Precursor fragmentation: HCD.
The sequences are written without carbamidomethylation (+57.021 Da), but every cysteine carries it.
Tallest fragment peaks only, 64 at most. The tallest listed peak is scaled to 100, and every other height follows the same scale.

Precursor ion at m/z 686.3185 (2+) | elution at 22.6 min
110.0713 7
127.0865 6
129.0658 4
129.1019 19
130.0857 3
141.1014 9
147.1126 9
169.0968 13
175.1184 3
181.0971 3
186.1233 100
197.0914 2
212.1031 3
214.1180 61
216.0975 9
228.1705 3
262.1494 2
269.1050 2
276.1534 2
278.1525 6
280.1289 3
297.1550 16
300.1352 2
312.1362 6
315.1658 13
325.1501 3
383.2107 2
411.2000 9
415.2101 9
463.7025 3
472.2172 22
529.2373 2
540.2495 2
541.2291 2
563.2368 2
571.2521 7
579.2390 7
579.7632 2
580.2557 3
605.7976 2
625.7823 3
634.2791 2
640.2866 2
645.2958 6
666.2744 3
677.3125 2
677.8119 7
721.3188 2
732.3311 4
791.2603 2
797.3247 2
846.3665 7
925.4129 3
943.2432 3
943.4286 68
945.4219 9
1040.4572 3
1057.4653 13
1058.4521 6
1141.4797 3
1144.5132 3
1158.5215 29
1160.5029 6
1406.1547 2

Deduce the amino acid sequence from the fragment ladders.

The precursor, m/z 686.3185 with charge state 2+, has neutral mass 1370.622 Da.

From the C-terminus, the y series, with water plus one proton (19.018) as its origin:
y1 147.1126: +128.0948 = K
y2 278.1525: +131.0399 = M
y3 415.2101: +137.0576 = H
y5 645.2958: +230.0857 = a gap (could be E + T, in either order)
y6 732.3311: +87.0353 = S
y7 846.3665: +114.0354 = N
y8 943.4286: +97.0621 = P
y9 1057.4653: +114.0367 = N
y10 1158.5215: +101.0562 = T
From the final y ion to the whole peptide (MH+): 213.11 = a gap (could be G + R, or N + V, in either order)

b series, N-terminal end first, starting from the mass of a proton (1.007):
b2 214.1180: +213.1107 = a gap (could be G + R, or N + V, in either order)
b3 315.1658: +101.0478 = T

These steps get as far as <213.1107>TNPNS<230.0857>HMK, leaving the gaps open.

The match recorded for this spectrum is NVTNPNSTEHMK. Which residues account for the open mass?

213.1107 = NV (calculated 213.111)
230.0857 = TE (calculated 230.090)
Total: 1370.625 Da calculated, 1370.622 Da from the precursor.

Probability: 99%
Labelled peaks:
186.12,a2
943.43,y8
214.12,b2
1158.52,y10
472.22,y8²⁺
129.10,y1-H2O
297.16,b3-H2O
315.17,b3
1057.47,y9
216.10,int. TN
411.20,b4-H2O
415.21,y3
147.11,y1
677.81,prec-NH3²⁺
110.07,H immonium
571.25,y10-NH3²⁺
846.37,y7
278.15,y2
645.30,y5
732.33,y6
212.10,int. NP
925.41,y8-H2O
1141.48,y10-NH3
130.09,y1-NH3
463.70,y8-NH3²⁺
269.11,int. HM
579.76,y10²⁺
529.24,y9²⁺
677.31,prec-H2O²⁺
197.09,b2-NH3